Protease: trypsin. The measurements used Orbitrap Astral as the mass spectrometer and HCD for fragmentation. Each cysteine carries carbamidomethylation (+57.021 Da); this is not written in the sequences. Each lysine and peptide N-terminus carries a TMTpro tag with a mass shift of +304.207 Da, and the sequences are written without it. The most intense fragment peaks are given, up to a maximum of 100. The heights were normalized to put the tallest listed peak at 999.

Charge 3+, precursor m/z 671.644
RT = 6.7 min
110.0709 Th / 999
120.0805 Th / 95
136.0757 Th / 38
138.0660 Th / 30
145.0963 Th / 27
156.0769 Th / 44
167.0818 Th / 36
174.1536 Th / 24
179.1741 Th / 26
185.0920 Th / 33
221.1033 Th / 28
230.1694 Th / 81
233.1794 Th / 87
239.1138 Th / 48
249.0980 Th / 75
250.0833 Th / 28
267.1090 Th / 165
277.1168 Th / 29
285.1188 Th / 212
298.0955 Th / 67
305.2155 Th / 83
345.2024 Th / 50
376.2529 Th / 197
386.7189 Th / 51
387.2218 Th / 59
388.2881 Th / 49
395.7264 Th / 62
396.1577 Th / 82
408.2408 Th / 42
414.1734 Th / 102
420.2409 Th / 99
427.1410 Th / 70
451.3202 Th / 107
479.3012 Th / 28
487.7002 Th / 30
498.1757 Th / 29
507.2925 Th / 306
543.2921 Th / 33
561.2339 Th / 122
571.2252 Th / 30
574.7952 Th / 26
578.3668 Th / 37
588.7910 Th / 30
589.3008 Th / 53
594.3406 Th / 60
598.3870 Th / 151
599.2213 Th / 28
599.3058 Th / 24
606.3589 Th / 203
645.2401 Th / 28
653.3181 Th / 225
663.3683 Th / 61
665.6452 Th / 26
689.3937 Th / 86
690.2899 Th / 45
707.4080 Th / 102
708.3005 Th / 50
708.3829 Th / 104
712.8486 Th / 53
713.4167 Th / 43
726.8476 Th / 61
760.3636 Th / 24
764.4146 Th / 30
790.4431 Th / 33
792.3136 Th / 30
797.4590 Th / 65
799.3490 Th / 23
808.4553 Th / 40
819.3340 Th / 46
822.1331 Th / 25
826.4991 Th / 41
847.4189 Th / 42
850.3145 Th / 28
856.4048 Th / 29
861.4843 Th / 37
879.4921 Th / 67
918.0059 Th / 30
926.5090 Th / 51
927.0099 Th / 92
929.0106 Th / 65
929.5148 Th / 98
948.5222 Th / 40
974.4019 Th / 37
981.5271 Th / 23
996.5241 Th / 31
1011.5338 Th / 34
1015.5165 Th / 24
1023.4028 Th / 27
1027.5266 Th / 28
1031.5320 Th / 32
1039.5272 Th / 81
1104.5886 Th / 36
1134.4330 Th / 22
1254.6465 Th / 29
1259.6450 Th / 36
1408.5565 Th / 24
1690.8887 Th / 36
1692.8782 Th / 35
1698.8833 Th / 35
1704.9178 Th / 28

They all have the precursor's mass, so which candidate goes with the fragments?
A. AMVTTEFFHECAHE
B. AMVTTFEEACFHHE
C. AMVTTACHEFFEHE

Which one? C, AMVTTACHEFFEHE. Matched b and y fragment ions: 8 for A, 7 for B and 17 for C.

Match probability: 99%
Fragment matches: 110.0709 [imm. H], 120.0805 [imm. F], 267.1090 [y2-H2O], 277.1168 [internal EF], 285.1188 [y2], 298.0955 [internal CH], 305.2155 [tag ion], 376.2529 [b1], 396.1577 [y3-H2O], 427.1410 [internal CHE], 479.3012 [a2], 487.7002 [y7^2], 498.1757 [internal ACHE], 507.2925 [b2], 561.2339 [y4], 578.3668 [a3], 588.7910 [b8^2], 606.3589 [b3], 653.3181 [b9^2], 665.6452 [precursor-H2O^3], 689.3937 [b4-H2O], 690.2899 [y5-H2O], 707.4080 [b4], 708.3005 [y5], 726.8476 [b10^2], 790.4431 [b5-H2O], 808.4553 [b5], 819.3340 [y13^2], 861.4843 [b6-H2O], 879.4921 [b6], 974.4019 [y7], 1011.5338 [a7], 1039.5272 [b7], 1134.4330 [y8]